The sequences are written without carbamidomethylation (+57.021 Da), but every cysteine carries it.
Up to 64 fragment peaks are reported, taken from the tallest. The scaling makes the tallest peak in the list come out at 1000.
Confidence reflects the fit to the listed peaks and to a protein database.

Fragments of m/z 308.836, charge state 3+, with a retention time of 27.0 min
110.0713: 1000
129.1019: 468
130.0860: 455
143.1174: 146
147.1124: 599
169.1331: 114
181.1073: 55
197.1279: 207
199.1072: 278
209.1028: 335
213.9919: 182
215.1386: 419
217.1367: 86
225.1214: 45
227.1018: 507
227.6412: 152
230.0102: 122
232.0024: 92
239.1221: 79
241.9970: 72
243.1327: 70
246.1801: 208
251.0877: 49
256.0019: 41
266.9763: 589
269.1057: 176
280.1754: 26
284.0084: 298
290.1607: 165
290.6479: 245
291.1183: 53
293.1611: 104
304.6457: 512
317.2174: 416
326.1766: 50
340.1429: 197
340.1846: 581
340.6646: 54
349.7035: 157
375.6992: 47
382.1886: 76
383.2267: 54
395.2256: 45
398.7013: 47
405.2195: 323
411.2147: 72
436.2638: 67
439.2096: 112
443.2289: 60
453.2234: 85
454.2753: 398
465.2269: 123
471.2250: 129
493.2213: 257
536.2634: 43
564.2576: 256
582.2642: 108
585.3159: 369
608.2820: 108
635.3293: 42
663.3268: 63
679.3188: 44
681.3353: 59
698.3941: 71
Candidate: PELMHAVK
Conf.: very high, 99%
Calculated mass: 923.4899 Da; Neutral mass: 923.486 Da
Matched peaks:
110.0713: 1000 imm. H
129.1019: 468 y1-18
130.0860: 455 y1-17
143.1174: 146 none
147.1124: 599 y1
169.1331: 114 none
181.1073: 55 int(HA-28)
197.1279: 207 none
199.1072: 278 a2
209.1028: 335 int(HA)
213.9919: 182 none
215.1386: 419 int(EL-28)
217.1367: 86 none
225.1214: 45 int(EL-18)
227.1018: 507 b2
227.6412: 152 y4^2+
230.0102: 122 none
232.0024: 92 none
239.1221: 79 none
241.9970: 72 none
243.1327: 70 int(EL)
246.1801: 208 y2
251.0877: 49 none
256.0019: 41 none
266.9763: 589 none
269.1057: 176 int(MH)
280.1754: 26 none
284.0084: 298 none
290.1607: 165 none
290.6479: 245 none
291.1183: 53 none
293.1611: 104 y5^2+
304.6457: 512 b5^2+
317.2174: 416 y3
326.1766: 50 none
340.1429: 197 int(MHA)
340.1846: 581 b3
340.6646: 54 none
349.7035: 157 y6^2+
375.6992: 47 none
382.1886: 76 int(LMH)
383.2267: 54 none
395.2256: 45 none
398.7013: 47 none
405.2195: 323 y7-18^2+
411.2147: 72 none
436.2638: 67 y4-18
439.2096: 112 int(MHAV)
443.2289: 60 a4
453.2234: 85 int(LMHA)
454.2753: 398 y4
465.2269: 123 none
471.2250: 129 b4
493.2213: 257 none
536.2634: 43 none
564.2576: 256 none
582.2642: 108 none
585.3159: 369 y5
608.2820: 108 b5
635.3293: 42 none
663.3268: 63 none
679.3188: 44 b6
681.3353: 59 none
698.3941: 71 y6

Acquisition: Organism: Homo sapiens. Tandem mass spectra were obtained by HCD.